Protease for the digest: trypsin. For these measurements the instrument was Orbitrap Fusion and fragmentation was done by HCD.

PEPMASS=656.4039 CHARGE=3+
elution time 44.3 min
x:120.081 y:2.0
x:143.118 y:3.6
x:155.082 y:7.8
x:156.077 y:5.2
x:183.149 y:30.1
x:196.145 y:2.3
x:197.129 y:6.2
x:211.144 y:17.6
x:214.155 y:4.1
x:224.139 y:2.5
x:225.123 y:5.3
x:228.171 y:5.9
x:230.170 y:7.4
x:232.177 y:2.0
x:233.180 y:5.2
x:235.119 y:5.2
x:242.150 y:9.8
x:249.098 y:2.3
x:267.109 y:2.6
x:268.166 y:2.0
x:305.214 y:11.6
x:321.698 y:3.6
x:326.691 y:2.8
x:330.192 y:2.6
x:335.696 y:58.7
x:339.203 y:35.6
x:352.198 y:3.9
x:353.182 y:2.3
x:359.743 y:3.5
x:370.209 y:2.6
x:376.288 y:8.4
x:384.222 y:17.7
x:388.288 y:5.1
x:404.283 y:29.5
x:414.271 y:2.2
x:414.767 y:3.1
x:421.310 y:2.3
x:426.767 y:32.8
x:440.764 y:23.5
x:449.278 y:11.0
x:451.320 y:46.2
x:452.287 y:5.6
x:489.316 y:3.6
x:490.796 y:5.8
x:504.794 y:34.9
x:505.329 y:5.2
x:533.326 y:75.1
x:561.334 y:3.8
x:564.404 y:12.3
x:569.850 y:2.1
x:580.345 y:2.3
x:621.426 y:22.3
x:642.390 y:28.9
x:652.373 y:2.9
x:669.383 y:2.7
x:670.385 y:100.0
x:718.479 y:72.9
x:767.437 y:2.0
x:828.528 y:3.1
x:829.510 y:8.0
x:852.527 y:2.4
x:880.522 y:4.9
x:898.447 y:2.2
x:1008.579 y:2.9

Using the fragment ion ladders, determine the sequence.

Precursor record: m/z 656.4039 | charge 3+ | neutral mass 1966.190 Da.

y ladder (C-terminus first), start = water + proton (19.018):
y1 451.320: +432.302 = K(+304.21)
y2 564.404: +113.084 = L/I
y3 621.426: +57.022 = G
y4 718.479: +97.053 = P
Subtract the last y ion from the whole peptide (MH+): 1248.72 = an unresolved gap

Reading from the N-terminal end, the b series starts at a proton (1.007):
b1 404.283: +403.276 = V with the terminal +304.21
b2 533.326: +129.043 = E
b3 670.385: +137.059 = H
b4 767.437: +97.052 = P
b5 880.522: +113.085 = L/I
b6 1008.579: +128.057 = Q

Joining the ladders at b 1008.579 and y 718.479: 241.15 = a gap that may be L/I + Q (this step gives no order)

The steps fix [TMTpro]-VEHPLQ{241.15}PGLK[TMTpro], where a mass stands for residues that they leave open. I and L are not distinguished.

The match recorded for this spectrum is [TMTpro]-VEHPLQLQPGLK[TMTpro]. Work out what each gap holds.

241.15 Da is LQ, whose residues add up to 241.143.
Its calculated mass is 1966.186 Da, and the precursor gives 1966.190.

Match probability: 0.99
Marked peaks: 451.32: y1 | 564.40: y2 | 621.43: y3 | 718.48: y4 | 359.74: y4(2+) | 404.28: b1 | 533.33: b2 | 670.39: b3 | 335.70: b3(2+) | 767.44: b4 | 384.22: b4(2+) | 880.52: b5 | 440.76: b5(2+) | 1008.58: b6 | 504.79: b6(2+) | 561.33: b7(2+) | 829.51: y5-17 | 652.37: b3-18 | 326.69: b3-18(2+) | 376.29: a1 | 505.33: a2 | 642.39: a3 | 852.53: a5 | 155.08: internal PG | 183.15: internal PL-28 | 211.14: internal PL | 214.16: internal LQ-28 | 235.12: internal HP | 242.15: internal LQ | 249.10: internal EH-18 | 267.11: internal EH | 268.17: internal PGL | 339.20: internal PLQ | 370.21: internal QLQ | 452.29: internal PLQL | 580.35: internal PLQLQ | 305.21: whole tag